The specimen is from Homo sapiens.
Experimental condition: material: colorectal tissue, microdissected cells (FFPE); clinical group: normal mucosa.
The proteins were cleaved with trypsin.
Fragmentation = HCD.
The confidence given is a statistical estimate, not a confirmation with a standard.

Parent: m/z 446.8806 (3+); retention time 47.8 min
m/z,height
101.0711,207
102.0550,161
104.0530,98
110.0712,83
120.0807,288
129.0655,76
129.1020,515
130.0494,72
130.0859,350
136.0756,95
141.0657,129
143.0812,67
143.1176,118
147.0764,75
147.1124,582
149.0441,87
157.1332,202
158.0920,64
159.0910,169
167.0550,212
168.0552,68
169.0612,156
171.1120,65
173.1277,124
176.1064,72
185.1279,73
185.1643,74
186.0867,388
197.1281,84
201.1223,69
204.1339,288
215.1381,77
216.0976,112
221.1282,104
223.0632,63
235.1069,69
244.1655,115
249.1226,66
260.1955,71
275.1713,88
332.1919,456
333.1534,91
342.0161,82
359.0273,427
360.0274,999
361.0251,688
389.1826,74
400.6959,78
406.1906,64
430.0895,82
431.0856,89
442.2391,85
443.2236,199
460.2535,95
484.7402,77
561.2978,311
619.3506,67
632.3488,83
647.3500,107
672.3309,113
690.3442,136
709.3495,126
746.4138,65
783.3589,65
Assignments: 147.1124 [y1], 129.1020 [y1-18], 332.1919 [y4], 186.0867 [b2], 130.0859 [y1-17], 561.2978 [y6], 120.0807 [imm F], 204.1339 [y2], 101.0711 [imm Q], 443.2236 [y5-17], 102.0550 [imm E], 169.0612 [b2-17], 690.3442 [y7], 672.3309 [y7-18], 460.2535 [y5], 333.1534 [b3], 275.1713 [y3], 400.6959 [y8-18^2+], 158.0920 [a2]
Ranked matches:
- ANFTSQETQGAGK, 99%
PTMs: none
Chemical formula: C55H87N17O22
Calculated mass: 1337.6212 Da
Backbone bonds with an ion: 9 of 12
Residues the ladder does not order: A1-N2, T4-Q6